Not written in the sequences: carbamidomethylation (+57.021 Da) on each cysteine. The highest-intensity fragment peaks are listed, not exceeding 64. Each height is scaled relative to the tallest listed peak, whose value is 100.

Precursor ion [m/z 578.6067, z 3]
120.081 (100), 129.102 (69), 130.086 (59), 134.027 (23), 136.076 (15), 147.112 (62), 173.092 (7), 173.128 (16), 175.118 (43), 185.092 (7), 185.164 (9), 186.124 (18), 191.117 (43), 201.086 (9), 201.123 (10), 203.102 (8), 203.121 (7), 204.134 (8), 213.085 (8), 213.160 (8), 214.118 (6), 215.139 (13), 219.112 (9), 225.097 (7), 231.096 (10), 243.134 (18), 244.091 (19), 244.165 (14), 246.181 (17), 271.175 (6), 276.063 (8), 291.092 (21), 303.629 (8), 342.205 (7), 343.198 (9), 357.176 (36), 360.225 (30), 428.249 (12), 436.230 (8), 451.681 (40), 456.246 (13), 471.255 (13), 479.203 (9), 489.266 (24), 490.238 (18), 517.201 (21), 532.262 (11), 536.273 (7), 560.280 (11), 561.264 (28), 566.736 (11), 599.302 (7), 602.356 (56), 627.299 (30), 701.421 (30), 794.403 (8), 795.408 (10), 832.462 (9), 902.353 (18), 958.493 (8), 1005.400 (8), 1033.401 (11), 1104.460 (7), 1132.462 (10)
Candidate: AFDRHCN[Deamidated]MVLENVK
Conf.: good, 90%
Next best: -
Modifications: deamidation on N7
Elemental formula: C73H116N22O23S2
Error: -2.4 ppm
Backbone bonds with an ion: 10 of 13
Labelled peaks: 120.081 [imm(F)], 129.102 [y1-H2O], 130.086 [y1-NH3], 147.112 [y1], 185.164 [internal VL-CO], 186.124 [internal NV-CO], 191.117 [a2], 213.160 [internal VL], 214.118 [internal NV], 215.139 [internal LE-CO], 219.112 [b2], 243.134 [internal LE], 244.091 [internal EN], 246.181 [y2], 276.063 [internal CN[Deamidated]], 342.205 [y6-H2O++], 343.198 [y3-NH3], 357.176 [internal LEN], 360.225 [y3], 451.681 [b7++], 456.246 [internal VLEN], 471.255 [y4-H2O], 489.266 [y4], 490.238 [b4], 517.201 [b8++], 566.736 [b9++], 599.302 [a5], 602.356 [y5], 627.299 [b5], 701.421 [y6], 832.462 [y7], 902.353 [b7], 1005.400 [a8], 1033.401 [b8], 1132.462 [b9]

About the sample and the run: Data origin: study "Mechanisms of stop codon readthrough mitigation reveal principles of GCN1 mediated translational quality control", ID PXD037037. Organisms in this study: Caenorhabditis elegans and Homo sapiens. Digested with trypsin. Instrument = Q Exactive HF; fragmentation = HCD.